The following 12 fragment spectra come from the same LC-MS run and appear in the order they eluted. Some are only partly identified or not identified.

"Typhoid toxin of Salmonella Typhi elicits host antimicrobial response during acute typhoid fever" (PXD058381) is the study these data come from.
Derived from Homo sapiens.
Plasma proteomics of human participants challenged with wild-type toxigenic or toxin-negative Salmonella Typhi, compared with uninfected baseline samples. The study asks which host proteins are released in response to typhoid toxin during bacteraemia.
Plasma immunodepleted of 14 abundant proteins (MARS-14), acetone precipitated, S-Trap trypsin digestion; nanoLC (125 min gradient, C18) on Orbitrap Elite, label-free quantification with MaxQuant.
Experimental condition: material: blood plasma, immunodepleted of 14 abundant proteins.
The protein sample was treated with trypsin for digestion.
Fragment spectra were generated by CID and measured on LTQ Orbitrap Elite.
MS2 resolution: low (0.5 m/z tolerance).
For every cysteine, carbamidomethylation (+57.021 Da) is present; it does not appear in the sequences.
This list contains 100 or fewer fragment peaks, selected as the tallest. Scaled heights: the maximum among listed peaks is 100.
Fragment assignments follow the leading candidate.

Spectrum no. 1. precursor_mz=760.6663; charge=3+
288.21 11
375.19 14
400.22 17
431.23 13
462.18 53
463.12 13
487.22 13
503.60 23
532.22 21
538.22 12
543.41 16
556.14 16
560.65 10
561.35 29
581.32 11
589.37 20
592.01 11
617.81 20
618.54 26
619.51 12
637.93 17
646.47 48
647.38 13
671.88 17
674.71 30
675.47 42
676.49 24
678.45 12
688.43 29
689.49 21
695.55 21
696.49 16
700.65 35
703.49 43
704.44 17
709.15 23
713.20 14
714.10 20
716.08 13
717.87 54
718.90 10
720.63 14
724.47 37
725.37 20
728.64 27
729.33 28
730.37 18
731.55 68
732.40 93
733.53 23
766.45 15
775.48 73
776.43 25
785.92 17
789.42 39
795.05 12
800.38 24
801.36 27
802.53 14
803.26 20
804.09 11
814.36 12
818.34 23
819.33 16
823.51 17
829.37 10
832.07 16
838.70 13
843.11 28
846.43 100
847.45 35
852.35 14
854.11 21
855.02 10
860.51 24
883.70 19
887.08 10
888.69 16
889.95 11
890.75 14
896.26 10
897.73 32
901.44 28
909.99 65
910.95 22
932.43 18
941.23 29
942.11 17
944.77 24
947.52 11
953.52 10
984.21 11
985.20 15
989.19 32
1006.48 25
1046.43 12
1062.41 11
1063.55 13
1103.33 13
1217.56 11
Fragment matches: -
Candidates, best first: no reliable match

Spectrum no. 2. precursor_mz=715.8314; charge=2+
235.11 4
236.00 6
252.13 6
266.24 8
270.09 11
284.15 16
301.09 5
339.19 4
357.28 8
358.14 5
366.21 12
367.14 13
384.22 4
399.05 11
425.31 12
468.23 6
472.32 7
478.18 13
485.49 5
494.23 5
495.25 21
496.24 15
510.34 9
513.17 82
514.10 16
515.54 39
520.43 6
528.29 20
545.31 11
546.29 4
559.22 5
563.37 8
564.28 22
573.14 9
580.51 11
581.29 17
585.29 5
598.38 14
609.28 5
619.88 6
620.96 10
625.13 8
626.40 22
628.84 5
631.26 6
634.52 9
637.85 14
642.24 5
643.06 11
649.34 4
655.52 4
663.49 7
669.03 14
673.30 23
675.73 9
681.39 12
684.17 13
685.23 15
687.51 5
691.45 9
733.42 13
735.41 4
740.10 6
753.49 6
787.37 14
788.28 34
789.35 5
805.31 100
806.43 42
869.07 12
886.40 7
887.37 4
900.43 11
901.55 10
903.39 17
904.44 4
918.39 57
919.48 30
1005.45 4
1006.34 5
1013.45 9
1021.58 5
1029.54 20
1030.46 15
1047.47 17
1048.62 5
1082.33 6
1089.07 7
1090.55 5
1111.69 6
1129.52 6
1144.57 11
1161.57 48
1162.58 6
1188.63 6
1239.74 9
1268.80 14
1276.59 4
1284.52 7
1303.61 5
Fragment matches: [(805.31, "y6"), (513.17, "b4"), (918.39, "y7"), (1161.57, "y9"), (806.43, "y6 M+1"), (788.28, "y6-NH3"), (919.48, "y7 M+1"), (673.30, "y5-H2O"), (626.40, "b5"), (495.25, "b4-H2O"), (528.29, "y4"), (581.29, "y9++"), (1047.47, "y8"), (903.39, "b7"), (284.15, "y2"), (514.10, "b4 M+1"), (637.85, "y10++"), (367.14, "b3-NH3"), (366.21, "b3-H2O"), (270.09, "b2"), (399.05, "y3"), (900.43, "y7-H2O"), (266.24, "y2-H2O"), (1284.52, "b10"), (886.40, "b7-NH3"), (1162.58, "y9 M+1"), (252.13, "b2-H2O"), (1129.52, "b9-H2O"), (609.28, "b5-NH3"), (1048.62, "y8 M+1"), (789.35, "y6-NH3 M+1"), (384.22, "b3"), (904.44, "b7 M+1"), (887.37, "b7-NH3 M+1")]
Candidates, best first:
1) (+27.99)-QLNEINYEDHK - 85%
2) anything else - 15%

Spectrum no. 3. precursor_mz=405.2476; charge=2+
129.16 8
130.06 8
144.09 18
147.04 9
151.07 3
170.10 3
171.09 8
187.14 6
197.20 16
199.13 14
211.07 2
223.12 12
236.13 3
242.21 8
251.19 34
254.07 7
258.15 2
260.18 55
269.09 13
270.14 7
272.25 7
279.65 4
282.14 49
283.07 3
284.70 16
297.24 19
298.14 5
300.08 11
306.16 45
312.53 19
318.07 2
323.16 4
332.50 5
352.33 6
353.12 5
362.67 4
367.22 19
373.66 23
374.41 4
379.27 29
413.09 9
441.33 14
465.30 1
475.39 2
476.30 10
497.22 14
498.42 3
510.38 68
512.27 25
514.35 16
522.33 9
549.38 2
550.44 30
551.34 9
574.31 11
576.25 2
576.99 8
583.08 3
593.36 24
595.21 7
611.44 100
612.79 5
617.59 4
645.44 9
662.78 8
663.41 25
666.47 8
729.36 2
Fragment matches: [(611.44, "y5"), (510.38, "y4"), (260.18, "y2"), (282.14, "b3-H2O"), (306.16, "y5++"), (550.44, "b5"), (379.27, "y3-H2O"), (663.41, "b6"), (199.13, "b2"), (300.08, "b3"), (147.04, "y1"), (522.33, "a5"), (551.34, "b5 M+1"), (645.44, "b6-H2O"), (129.16, "y1-H2O"), (242.21, "y2-H2O"), (171.09, "a2"), (272.25, "a3")]
Candidates, best first:
1) (+27.99)-GLTLHLK - 90%

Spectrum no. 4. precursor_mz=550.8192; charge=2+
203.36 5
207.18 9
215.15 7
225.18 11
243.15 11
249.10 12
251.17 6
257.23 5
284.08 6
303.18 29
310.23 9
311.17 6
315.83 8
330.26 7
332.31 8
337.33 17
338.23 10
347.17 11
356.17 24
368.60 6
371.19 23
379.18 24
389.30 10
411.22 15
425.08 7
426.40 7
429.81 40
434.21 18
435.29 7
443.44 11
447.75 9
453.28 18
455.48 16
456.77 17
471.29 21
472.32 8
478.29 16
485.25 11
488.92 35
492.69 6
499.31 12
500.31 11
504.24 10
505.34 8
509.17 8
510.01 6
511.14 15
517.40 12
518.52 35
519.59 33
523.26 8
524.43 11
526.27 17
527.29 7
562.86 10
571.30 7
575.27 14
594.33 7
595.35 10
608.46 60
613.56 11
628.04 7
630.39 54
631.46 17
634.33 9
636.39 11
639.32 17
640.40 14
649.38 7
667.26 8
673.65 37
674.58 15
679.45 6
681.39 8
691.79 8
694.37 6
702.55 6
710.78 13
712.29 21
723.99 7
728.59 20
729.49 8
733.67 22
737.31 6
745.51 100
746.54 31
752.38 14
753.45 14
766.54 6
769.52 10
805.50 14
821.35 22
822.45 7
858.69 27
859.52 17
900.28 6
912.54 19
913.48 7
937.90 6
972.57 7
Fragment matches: [(745.51, "y6"), (630.39, "y5"), (429.81, "y7++"), (746.54, "y6 M+1"), (858.69, "y7"), (356.17, "b3"), (371.19, "y3-H2O"), (712.29, "b6"), (471.29, "b4"), (453.28, "b4-H2O"), (631.46, "y5 M+1"), (859.52, "y7 M+1"), (517.40, "y4"), (243.15, "b2"), (225.18, "b2-H2O"), (389.30, "y3"), (472.32, "b4 M+1"), (315.83, "y5++"), (215.15, "a2"), (694.37, "b6-H2O"), (257.23, "y2-H2O")]
Candidates, best first:
1) (+27.99)-LTLDIQNKK - 85%
2) anything else - 15%

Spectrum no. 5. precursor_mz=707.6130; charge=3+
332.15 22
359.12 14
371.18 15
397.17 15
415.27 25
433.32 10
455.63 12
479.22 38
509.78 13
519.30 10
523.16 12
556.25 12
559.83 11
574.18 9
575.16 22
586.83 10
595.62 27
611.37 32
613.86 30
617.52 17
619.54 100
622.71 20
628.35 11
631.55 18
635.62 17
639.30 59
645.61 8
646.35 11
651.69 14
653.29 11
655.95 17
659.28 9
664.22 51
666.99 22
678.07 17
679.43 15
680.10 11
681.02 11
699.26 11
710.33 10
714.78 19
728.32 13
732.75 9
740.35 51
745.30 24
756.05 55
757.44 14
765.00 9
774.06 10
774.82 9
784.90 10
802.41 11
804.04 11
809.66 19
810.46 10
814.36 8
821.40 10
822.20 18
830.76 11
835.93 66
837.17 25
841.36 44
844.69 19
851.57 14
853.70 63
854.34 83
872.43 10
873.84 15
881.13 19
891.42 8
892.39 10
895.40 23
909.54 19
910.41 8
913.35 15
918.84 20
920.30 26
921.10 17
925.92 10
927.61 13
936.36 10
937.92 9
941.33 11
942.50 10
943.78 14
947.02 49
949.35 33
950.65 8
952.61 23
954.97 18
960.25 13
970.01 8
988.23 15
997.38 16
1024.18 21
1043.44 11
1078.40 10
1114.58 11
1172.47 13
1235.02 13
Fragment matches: [(853.70, "y14++"), (639.30, "y5"), (740.35, "y6"), (947.02, "y16++"), (841.36, "y7"), (479.22, "y4"), (949.35, "b8"), (415.27, "b4"), (895.40, "b15++"), (952.61, "b16++"), (332.15, "y3"), (575.16, "b5"), (397.17, "b4-H2O"), (1172.47, "y10"), (1043.44, "y9"), (1078.40, "b9"), (586.83, "y10++"), (774.06, "y13++")]
Candidates, best first:
1) (+27.99)-SLGECCDVEDSTTCFNAK - 60%
2) S(+27.99)LGECCDVEDSTTCFNAK - 25%
3) anything else - 15%

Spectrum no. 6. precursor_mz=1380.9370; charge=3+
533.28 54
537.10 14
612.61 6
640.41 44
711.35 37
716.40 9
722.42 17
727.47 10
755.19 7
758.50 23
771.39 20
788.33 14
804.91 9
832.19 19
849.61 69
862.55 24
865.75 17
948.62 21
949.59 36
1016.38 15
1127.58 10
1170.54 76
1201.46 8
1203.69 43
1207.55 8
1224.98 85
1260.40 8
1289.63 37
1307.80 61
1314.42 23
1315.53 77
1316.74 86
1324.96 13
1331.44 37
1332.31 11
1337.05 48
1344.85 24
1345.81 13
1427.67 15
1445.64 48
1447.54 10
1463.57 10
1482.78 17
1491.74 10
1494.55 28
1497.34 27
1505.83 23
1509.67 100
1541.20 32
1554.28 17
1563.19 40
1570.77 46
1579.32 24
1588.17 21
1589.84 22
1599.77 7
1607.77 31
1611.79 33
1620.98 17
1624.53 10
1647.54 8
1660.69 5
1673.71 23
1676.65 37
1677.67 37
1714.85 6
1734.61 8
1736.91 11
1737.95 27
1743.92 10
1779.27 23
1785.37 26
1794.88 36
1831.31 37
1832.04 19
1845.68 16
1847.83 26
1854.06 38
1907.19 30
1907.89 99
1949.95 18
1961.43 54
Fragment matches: [(1509.67, "y14"), (1445.64, "b12-NH3"), (1676.65, "y31++"), (1847.83, "b16-NH3"), (948.62, "y9"), (771.39, "b6-NH3"), (1949.95, "y35++"), (1016.38, "b8"), (788.33, "b6"), (537.10, "y4"), (1736.91, "b32-H2O++"), (1624.53, "y15"), (1201.46, "b10-NH3"), (1734.61, "y16-H2O"), (1207.55, "y33+++"), (755.19, "y14++")]
Candidates, best first:
1) QLYDHMIDDSMICAGNLQKPGQDTCQGDSGGPLTCEK isolated at M+1 - 30%
2) QLYDHMIDDSMICAGN(+0.98)LQKPGQDTCQGDSGGPLTCEK - 15%
3) QLYDHMIDDSMICAGNLQKPGQ(+0.98)DTCQGDSGGPLTCEK - 10%
4) QLYDHMIDDSMICAGNLQ(+0.98)KPGQDTCQGDSGGPLTCEK - 5%
5) anything else - 40%

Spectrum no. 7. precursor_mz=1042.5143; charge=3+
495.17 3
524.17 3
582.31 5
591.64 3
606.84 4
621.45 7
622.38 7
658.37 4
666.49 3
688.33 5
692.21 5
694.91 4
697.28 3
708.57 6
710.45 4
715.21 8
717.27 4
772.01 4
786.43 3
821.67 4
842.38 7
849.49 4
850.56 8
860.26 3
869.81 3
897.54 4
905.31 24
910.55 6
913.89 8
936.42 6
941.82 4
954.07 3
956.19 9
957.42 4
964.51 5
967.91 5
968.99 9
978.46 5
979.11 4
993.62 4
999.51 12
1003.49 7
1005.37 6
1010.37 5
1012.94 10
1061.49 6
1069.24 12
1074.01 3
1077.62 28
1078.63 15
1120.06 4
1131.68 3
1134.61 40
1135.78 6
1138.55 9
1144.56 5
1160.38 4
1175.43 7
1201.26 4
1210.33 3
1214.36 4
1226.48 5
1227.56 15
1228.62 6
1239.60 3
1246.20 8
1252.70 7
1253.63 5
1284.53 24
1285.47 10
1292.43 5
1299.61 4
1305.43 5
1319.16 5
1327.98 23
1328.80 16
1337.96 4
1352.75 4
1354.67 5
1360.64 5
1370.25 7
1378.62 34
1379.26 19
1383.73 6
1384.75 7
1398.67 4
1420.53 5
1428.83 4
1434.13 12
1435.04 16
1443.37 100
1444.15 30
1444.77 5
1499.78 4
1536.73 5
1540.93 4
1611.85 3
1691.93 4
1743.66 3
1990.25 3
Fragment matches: -
Candidates, best first: unassigned

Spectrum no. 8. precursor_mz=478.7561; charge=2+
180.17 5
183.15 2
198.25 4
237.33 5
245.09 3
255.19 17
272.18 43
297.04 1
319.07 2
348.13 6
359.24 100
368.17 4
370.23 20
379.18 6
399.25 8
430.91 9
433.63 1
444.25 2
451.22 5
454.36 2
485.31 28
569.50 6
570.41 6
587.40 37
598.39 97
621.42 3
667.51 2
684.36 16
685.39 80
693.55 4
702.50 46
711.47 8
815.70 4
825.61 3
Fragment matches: [(359.24, "y3"), (598.39, "b5"), (685.39, "b6"), (702.50, "y6"), (272.18, "y2"), (587.40, "y5"), (485.31, "b4"), (370.23, "b3"), (255.19, "b2"), (684.36, "y6-H2O"), (399.25, "y7-H2O++"), (569.50, "y5-H2O"), (667.51, "b6-H2O"), (454.36, "y4-H2O")]
Candidates, best first:
1) (+27.99)-ILDDLSPR - 90%

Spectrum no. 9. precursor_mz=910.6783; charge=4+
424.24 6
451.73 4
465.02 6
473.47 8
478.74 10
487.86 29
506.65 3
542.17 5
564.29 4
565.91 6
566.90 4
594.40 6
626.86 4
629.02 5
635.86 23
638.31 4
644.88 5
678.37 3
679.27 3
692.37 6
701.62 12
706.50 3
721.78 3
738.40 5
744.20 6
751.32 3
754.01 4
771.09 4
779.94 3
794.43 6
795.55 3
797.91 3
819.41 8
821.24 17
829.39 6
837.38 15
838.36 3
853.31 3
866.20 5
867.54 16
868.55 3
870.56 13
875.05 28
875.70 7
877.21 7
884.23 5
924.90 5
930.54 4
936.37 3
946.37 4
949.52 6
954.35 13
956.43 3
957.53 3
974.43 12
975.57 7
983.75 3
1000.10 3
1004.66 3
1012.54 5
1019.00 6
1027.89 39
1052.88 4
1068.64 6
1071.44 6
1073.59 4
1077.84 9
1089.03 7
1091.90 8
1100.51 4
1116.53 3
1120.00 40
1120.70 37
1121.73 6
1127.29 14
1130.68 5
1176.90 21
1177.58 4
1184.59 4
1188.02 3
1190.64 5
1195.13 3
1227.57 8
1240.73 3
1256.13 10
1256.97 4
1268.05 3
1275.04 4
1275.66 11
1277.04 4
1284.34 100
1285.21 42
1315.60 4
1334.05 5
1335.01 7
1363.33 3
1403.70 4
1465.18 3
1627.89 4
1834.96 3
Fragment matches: [(1284.34, "y24++"), (1120.00, "y20++"), (1027.89, "y18++"), (487.86, "b8++"), (635.86, "b12-H2O++"), (1176.90, "y21++"), (867.54, "b16++"), (837.38, "b7"), (1127.29, "b20++"), (954.35, "y17++"), (870.56, "b23+++"), (974.43, "b8"), (701.62, "b13++"), (478.74, "b8-H2O++"), (1077.84, "b19++"), (819.41, "b7-H2O"), (975.57, "b8 M+1"), (829.39, "y8-H2O"), (1130.68, "b10"), (1073.59, "b9"), (956.43, "b8-H2O"), (838.36, "b7 M+1")]
Candidates, best first:
1) (+27.99)-DTDRFSSHVGGTLGQFYQEVLWGSPAASDDGRR - 80%
2) anything else - 20%

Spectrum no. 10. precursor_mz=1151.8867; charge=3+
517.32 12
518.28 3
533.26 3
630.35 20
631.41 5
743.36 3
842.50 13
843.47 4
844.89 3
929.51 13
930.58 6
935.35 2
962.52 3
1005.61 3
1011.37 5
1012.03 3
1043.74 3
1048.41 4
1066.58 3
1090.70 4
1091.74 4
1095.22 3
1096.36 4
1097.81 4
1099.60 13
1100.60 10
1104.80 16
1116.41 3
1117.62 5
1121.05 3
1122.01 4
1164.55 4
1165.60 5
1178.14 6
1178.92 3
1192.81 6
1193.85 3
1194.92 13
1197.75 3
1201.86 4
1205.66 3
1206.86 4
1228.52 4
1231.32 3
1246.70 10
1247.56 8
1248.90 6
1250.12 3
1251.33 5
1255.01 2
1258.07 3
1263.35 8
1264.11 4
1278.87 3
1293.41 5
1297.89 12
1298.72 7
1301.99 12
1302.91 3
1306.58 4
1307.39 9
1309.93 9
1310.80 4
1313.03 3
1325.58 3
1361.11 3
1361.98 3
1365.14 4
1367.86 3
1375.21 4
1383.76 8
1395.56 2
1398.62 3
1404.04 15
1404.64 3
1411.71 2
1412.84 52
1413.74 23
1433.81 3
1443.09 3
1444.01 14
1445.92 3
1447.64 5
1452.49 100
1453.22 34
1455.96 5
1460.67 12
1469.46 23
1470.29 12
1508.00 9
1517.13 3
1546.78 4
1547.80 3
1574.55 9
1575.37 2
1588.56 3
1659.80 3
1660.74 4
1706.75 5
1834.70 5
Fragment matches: [(1452.49, "y26++"), (1412.84, "b25++"), (1469.46, "b26++"), (630.35, "y5"), (1104.80, "b19++"), (1404.04, "y25++ or b25-H2O++"), (1099.60, "y10"), (1194.92, "y21++"), (929.51, "y8"), (842.50, "y7"), (1297.89, "b23-H2O++"), (1301.99, "y23++"), (517.32, "y4"), (1460.67, "b26-NH3++ or b26-H2O++"), (1246.70, "y11"), (1100.60, "y10 M+1"), (1574.55, "b28++"), (1247.56, "y11 M+1"), (1263.35, "b22++"), (1383.76, "y12"), (1178.14, "b20++"), (930.58, "y8 M+1"), (1165.60, "b10"), (631.41, "y5 M+1"), (1251.33, "y22++"), (1706.75, "y14"), (843.47, "y7 M+1"), (1375.21, "y24++"), (1546.78, "y13"), (1433.81, "b13"), (1547.80, "y13 M+1"), (1066.58, "b9"), (533.26, "b4-H2O"), (518.28, "y4 M+1")]
Candidates, best first:
1) (+27.99)-FSCKPGFTIVGPNSVQCYHFGLSPDLPICK - 55%
2) FS(+27.99)CKPGFTIVGPNSVQCYHFGLSPDLPICK - 30%
3) anything else - 15%

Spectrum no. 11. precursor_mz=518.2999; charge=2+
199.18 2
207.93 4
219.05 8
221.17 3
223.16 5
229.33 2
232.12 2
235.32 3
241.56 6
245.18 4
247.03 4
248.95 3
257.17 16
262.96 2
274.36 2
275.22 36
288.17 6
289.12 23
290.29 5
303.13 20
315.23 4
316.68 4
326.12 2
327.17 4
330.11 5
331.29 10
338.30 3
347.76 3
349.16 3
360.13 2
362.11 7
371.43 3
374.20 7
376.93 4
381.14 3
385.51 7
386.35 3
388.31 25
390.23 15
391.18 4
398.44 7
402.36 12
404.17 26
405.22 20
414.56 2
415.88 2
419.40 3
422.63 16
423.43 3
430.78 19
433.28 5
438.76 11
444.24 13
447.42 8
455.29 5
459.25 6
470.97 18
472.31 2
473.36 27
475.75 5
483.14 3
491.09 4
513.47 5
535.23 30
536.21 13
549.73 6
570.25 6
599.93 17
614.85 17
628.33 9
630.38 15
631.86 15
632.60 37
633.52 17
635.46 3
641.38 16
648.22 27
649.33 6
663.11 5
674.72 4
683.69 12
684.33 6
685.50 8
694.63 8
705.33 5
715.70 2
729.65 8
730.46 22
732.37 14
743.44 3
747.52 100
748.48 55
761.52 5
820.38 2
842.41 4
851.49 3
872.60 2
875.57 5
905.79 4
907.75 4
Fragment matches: [(747.52, "y6"), (748.48, "y6 M+1"), (632.60, "y5"), (275.22, "y2"), (535.23, "b4"), (648.22, "b5"), (404.17, "b3"), (388.31, "y3"), (289.12, "b2"), (730.46, "y6-NH3"), (430.78, "y7++"), (633.52, "y5 M+1"), (257.17, "y2-H2O"), (630.38, "b5-H2O"), (536.21, "b4 M+1"), (649.33, "b5 M+1"), (743.44, "b6-H2O")]
Candidates, best first:
1) (+27.99)-FLDMLIKK - 90%

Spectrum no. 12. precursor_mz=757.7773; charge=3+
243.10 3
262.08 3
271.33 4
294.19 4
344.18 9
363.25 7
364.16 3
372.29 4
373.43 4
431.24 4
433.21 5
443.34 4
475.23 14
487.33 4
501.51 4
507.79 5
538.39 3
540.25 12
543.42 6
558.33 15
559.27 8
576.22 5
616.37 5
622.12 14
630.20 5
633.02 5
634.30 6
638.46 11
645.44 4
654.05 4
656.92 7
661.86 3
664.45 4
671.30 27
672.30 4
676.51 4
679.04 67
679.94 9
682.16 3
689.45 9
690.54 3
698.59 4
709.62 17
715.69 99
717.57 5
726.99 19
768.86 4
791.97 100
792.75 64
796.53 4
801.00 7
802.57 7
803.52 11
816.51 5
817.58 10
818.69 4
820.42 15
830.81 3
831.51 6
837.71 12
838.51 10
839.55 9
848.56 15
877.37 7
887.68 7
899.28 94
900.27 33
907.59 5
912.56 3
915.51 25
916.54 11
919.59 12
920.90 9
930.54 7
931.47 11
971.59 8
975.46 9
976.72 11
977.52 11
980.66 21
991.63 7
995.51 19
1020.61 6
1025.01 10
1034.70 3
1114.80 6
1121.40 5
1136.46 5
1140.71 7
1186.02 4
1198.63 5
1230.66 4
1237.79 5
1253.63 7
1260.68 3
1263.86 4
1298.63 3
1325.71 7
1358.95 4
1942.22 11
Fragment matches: [(791.97, "y14++"), (715.69, "y19+++"), (899.28, "y16++"), (679.04, "y12++"), (671.30, "b6-H2O or b12++"), (915.51, "b8"), (980.66, "y17++"), (709.62, "y19-H2O+++"), (848.56, "y15++"), (558.33, "b5-H2O"), (475.23, "b4"), (916.54, "b8 M+1"), (1942.22, "y17-H2O"), (817.58, "y7"), (689.45, "b6"), (971.59, "y17-H2O++"), (802.57, "b7"), (930.54, "y8"), (576.22, "b5"), (818.69, "y7 M+1"), (294.19, "b3-H2O"), (912.56, "y8-H2O"), (690.54, "b6 M+1")]
Candidates, best first:
1) (+27.99)-VPSYTLILPSLELPVLHVPR - 40%
2) anything else - 60%